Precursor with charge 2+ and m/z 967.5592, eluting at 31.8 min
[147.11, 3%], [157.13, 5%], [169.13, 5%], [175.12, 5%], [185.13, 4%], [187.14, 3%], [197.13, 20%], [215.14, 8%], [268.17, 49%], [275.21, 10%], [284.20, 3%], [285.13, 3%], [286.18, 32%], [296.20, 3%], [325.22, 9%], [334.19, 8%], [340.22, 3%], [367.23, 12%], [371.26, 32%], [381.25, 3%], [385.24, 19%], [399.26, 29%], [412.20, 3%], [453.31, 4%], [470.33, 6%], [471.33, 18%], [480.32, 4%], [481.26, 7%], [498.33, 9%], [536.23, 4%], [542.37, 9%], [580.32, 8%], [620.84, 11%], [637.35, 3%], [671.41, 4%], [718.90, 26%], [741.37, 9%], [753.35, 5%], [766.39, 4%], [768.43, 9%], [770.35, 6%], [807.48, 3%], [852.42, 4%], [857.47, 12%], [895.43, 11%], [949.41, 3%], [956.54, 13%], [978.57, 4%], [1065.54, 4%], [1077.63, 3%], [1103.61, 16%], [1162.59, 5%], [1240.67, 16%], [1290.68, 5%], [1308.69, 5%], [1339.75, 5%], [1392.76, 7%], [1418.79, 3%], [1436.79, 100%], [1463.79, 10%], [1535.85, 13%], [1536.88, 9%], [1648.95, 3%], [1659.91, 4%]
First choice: unknown
Measured neutral mass: 1933.104 Da

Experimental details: enzyme=trypsin. Instrument = Q Exactive.